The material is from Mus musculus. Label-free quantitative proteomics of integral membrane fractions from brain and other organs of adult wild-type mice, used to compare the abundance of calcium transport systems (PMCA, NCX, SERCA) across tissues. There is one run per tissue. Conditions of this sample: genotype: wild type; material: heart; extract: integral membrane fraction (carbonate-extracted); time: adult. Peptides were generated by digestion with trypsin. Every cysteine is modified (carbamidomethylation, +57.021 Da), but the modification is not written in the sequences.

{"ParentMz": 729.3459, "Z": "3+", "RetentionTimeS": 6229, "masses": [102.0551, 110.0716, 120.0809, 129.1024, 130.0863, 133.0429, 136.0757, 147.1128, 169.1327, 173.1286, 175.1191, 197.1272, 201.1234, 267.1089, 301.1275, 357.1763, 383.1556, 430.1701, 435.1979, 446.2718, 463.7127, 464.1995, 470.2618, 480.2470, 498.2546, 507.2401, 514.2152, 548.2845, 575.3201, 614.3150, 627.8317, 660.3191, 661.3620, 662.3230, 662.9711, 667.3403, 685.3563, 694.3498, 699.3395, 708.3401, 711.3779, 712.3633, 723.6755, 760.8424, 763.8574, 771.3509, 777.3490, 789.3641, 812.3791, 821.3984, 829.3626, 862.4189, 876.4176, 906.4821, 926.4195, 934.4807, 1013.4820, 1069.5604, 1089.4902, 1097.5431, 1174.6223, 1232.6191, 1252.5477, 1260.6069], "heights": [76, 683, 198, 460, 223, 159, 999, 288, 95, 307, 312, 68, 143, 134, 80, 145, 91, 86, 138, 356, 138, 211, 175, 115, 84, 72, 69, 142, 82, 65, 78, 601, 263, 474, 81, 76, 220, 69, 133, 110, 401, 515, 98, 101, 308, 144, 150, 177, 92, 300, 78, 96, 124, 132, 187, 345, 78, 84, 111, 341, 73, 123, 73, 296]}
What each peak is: 147.1128 y1 +K, 464.1995 y4 +SS(+27.99)D, 660.3191 y6 +PV, 789.3641 y7 +E, 926.4195 y8 +H, 463.7127 y8(2+), 1089.4902 y9 +Y, 1252.5477 y10 +Y, 876.4176 y14(2+), 435.1979 b3 +RYD, 548.2845 b4 +L, 661.3620 b5 +L, 821.3984 b6 +C, 934.4807 b7 +L, 1097.5431 b8 +Y, 1260.6069 b9 +Y, 699.3395 b10(2+) +H, 763.8574 b11(2+) +E, 812.3791 b12(2+) +P, 129.1024 y1-18, 130.0863 y1-17, 771.3509 y7-18, 906.4821 a7, 1232.6191 a9, 723.6755 p-17(3+), 169.1327 PV-28 internal, 197.1272 PV internal, 267.1089 HE internal, 301.1275 YH internal, 430.1701 YHE internal, 514.2152 PVSS(+27.99)D internal, 102.0551 imm. E, 110.0716 imm. H, 133.0429 imm. C(cam), 136.0757 imm. Y
Sequence: RYDLLCLYYHEPVSS(+27.99)DK [0.45]; alternatively RYDLLCLYYHEPVS(+27.99)SDK [0.45]
Species: Mus musculus
Neutral mass: 2185.016 Da